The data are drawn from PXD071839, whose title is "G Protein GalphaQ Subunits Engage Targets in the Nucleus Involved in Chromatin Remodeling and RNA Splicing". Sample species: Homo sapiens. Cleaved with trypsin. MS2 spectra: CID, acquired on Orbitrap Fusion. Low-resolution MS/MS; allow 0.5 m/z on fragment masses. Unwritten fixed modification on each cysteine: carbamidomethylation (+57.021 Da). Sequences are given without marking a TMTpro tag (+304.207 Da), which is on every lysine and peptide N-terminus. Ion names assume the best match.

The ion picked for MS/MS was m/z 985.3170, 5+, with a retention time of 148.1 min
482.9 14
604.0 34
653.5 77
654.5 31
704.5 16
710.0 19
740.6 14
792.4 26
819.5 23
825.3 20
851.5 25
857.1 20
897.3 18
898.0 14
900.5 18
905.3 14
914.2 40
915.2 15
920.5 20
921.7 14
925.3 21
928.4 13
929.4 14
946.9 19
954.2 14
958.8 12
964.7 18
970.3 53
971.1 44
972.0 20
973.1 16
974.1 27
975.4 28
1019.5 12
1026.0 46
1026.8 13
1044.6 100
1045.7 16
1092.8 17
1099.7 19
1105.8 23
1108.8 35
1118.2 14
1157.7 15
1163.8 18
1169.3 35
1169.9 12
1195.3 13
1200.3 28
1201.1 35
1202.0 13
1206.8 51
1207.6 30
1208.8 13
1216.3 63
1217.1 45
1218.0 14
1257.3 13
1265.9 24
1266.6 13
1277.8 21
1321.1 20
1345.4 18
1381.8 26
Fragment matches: 792.4 is y13²⁺; 857.1 is y14²⁺; 1108.8 is y18²⁺; 1216.3 is y20²⁺; 1266.6 is y21²⁺; 897.3 is y23³⁺; 958.8 is y25³⁺; 1169.3 is y30³⁺; 704.5 is b4; 851.5 is b5; 964.7 is b6; 1092.8 is b7; 604.0 is b8²⁺; 1206.8 is b8 or y31³⁺; 1277.8 is y33³⁺ or a9; 1345.4 is y23²⁺ or b22-H2O²⁺
Putative IDs:
- TNIAFLQNVLNNQQFLAGTVDTQFIDENPELFQLRPAQN[Deamidated]R (30%)
- TNIAFLQNVLNNQQFLAGTVDTQFIDEN[Deamidated]PELFQLRPAQNR (25%)
- TNIAFLQNVLNNQQFLAGTVDTQFIDENPELFQ[Deamidated]LRPAQNR (15%)
- TNIAFLQNVLNNQQFLAGTVDTQFIDENPELFQLRPAQ[Deamidated]NR (15%)
The doubt is over which residue is modified.
Protein's organism: Homo sapiens
Measured neutral mass: 4921.549 Da